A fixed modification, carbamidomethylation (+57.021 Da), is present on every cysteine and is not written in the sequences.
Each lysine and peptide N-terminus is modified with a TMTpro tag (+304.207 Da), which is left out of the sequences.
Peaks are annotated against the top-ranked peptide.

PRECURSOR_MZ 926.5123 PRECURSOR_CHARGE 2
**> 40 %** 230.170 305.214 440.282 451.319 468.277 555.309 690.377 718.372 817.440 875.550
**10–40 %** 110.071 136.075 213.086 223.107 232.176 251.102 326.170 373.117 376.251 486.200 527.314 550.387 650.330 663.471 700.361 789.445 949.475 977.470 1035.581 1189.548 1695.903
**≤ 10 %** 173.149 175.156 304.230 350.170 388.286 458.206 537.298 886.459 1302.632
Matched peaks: {"imm Y": 136.08, "internal-PD": 213.09, "internal-SY-28": 223.11, "internal-SY": 251.10, "whole tag": 305.21, "internal-PDL": 326.17, "internal-SYV": 350.17, "internal-CPD": 373.12, "a1": 440.28, "y1": 451.32, "b1": 468.28, "internal-CPDL": 486.20, "a2": 527.31, "b2-18": 537.30, "y2": 550.39, "b2": 555.31, "y3": 663.47, "a3": 690.38, "b3-18": 700.36, "b3": 718.37, "a4": 789.45, "b4": 817.44, "y5": 875.55, "a5": 949.48, "b5": 977.47, "y6": 1035.58, "b7": 1189.55, "b8": 1302.63}
Hits:
- YSYVCPDLVK (99%)
PTMs: only the fixed ones
Theoretical neutral mass: 1851.0098 Da
Error: +0.2 ppm
Intensity explained: 85%
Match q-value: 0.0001
Protein: Actin-related protein 3 (Actr3, Q99JY9)
Protein positions: 231-240

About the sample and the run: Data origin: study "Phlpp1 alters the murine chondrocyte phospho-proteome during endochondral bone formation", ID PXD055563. The sample analysed here came from Mus musculus. Sample conditions: material: chondrocytes; extract: total protein (unenriched); fraction: 10. Proteolytic enzyme: trypsin. Acquisition instrument: Orbitrap Fusion Lumos.